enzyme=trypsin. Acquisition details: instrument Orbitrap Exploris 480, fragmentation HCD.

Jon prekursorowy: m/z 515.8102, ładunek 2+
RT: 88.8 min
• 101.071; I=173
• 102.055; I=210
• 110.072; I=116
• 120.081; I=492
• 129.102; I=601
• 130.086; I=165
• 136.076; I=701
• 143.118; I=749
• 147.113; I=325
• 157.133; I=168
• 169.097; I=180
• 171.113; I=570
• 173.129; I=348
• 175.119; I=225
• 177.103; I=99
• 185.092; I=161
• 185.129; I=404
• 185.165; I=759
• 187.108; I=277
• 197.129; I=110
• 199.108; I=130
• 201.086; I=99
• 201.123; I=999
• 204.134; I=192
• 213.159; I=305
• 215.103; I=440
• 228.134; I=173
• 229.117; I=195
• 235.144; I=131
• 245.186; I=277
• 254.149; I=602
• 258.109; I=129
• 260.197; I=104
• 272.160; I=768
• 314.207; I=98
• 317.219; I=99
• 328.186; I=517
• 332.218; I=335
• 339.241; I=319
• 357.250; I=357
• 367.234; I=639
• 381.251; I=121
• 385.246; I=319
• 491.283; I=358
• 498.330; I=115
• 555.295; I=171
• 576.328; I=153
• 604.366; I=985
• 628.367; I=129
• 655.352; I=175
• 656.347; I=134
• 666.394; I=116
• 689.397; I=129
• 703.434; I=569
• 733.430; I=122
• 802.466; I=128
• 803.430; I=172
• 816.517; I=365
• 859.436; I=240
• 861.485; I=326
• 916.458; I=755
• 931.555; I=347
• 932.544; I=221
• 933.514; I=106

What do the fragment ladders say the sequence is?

The precursor, m/z 515.8102 with charge state 2+, has neutral mass 1029.606 Da.

y-ion ladder, read starting at the C-terminus, from H2O plus a proton (19.018):
y1 147.113: +128.095 = K
y2 204.134: +57.021 = G
y3 317.219: +113.085 = L/I
y5 491.283: +174.064 = possibly S + S
y6 604.366: +113.083 = L/I
y7 703.434: +99.068 = V
y8 816.517: +113.083 = L/I
y9 931.555: +115.038 = D
Last y ion to whole peptide (MH+): 99.06 = V

b ions in order from the N-terminus, measured from a proton (1.007):
b2 215.103: +214.096 = tentatively D + V, order unknown
b3 328.186: +113.083 = L/I

Together the steps give VDLVL(174.064 Da)LGK, with each open stretch written as its mass. I and L are not distinguished.

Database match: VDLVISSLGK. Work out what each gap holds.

The gap of 174.064 is SS, calculated 174.064.
Whole peptide: calculated 1029.607 Da, measured 1029.606.

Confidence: very strong, 99%
Peaks accounted for: 129.102: y1-H2O, 130.086: y1-NH3, 147.113: y1, 187.108: a2, 204.134: y2, 215.103: b2, 317.219: y3, 328.186: b3, 491.283: y5, 604.366: y6, 703.434: y7, 816.517: y8, 931.555: y9